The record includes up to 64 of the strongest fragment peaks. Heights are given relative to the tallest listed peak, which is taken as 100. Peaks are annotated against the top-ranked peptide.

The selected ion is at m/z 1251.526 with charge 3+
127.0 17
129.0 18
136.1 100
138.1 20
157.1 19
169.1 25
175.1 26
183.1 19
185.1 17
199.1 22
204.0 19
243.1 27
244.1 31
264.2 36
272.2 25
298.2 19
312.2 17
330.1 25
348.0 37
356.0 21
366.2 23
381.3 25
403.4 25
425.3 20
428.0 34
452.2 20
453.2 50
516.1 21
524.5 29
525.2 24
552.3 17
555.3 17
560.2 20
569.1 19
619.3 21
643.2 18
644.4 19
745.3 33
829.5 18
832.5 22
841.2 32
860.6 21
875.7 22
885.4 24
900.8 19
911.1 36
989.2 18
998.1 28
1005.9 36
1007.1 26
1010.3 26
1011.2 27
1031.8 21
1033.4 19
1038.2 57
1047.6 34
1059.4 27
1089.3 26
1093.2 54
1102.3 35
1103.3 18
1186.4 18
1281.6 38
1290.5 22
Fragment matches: -
Putative IDs: no confident match

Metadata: Sample origin: Mus musculus. The mass spectrometer used for acquisition was Orbitrap Fusion Lumos. Low-resolution MS/MS; allow 0.5 m/z on fragment masses.